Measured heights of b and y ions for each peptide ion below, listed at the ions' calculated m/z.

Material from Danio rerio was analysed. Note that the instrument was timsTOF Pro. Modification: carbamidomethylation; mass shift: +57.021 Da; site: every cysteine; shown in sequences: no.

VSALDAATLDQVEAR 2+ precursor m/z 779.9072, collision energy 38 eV
246.156: 395 = y2
258.145: 578 = b3
371.229: 367 = b4
375.199: 385 = y3
474.267: 312 = y4
486.256: 514 = b5
557.293: 532 = b6
602.326: 798 = y5
628.330: 560 = b7
717.353: 633 = y6
729.378: 330 = b8
830.437: 1000 = y7
842.462: 83 = b9
931.484: 468 = y8
957.489: 101 = b10
1002.521: 578 = y9
1073.559: 523 = y10
1188.585: 542 = y11
1301.670: 101 = y12
1372.707: 303 = y13

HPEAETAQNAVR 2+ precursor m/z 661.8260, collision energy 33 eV
235.119: 596 = b2
345.224: 576 = y3
364.162: 212 = b3
435.199: 394 = b4
459.267: 444 = y4
564.241: 131 = b5
587.326: 687 = y5
658.363: 495 = y6
665.289: 101 = b6
759.411: 364 = y7
864.385: 1000 = b8
888.453: 91 = y8
959.490: 263 = y9
978.428: 91 = b9
1049.465: 242 = b10
1088.533: 242 = y10
1185.586: 101 = y11

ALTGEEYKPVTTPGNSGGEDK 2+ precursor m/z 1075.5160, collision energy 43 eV
262.140: 536 = y2
391.182: 679 = y3
472.240: 821 = b5
505.225: 893 = y5
601.283: 357 = b6
764.346: 786 = b7
860.374: 161 = y9
892.441: 1000 = b8
1062.470: 161 = y11
1258.591: 196 = y13

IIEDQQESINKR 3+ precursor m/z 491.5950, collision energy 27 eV
227.175: 141 = b2
265.674: 227 = y4(2+)
303.214: 181 = y2
309.190: 173 = y5(2+)
373.711: 141 = y6(2+)
417.257: 516 = y3
437.741: 235 = y7(2+)
501.770: 332 = y8(2+)
530.341: 560 = y4
559.283: 563 = y9(2+)
599.304: 123 = b5
617.373: 783 = y5
623.805: 1000 = y10(2+)
680.347: 278 = y11(2+)
727.362: 43 = b6
746.416: 451 = y6
874.474: 311 = y7
943.437: 144 = b8
1002.533: 87 = y8
1117.560: 36 = y9

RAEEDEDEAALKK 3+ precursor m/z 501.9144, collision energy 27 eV
357.188: 735 = b3
388.292: 618 = y3
459.329: 441 = y4
486.231: 132 = b4
530.366: 1000 = y5
601.258: 500 = b5
679.315: 662 = b12(2+)
730.300: 838 = b6
774.436: 529 = y7

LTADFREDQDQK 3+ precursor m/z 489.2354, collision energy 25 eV
275.171: 214 = y2
390.198: 289 = y3
518.257: 193 = y4
533.252: 652 = y8(2+)
548.271: 48 = b5
590.765: 465 = y9(2+)
626.284: 834 = y10(2+)
633.284: 123 = y5
660.297: 128 = b11(2+)
676.807: 1000 = y11(2+)
762.326: 305 = y6
918.428: 123 = y7
1065.496: 219 = y8
1180.523: 219 = y9

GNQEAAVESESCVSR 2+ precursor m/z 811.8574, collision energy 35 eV
262.151: 427 = y2
300.130: 840 = b3
361.219: 640 = y3
429.173: 1000 = b4
500.210: 280 = b5
521.250: 613 = y4
571.247: 840 = b6
608.282: 787 = y5
670.315: 973 = b7
737.325: 520 = y6
799.358: 973 = b8
824.357: 373 = y7
886.390: 387 = b9
953.399: 147 = y8
1052.468: 586 = y9
1102.465: 173 = b11
1123.505: 400 = y10
1194.542: 160 = y11

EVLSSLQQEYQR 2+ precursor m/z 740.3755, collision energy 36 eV
229.118: 427 = b2
303.178: 607 = y2
342.202: 506 = b3
429.234: 360 = b4
466.241: 427 = y3
516.266: 360 = b5
595.283: 1000 = y4
723.342: 989 = y5
757.409: 281 = b7
851.401: 742 = y6
885.468: 540 = b8
964.485: 472 = y7
1051.517: 146 = y8
1138.549: 629 = y9
1251.633: 146 = y10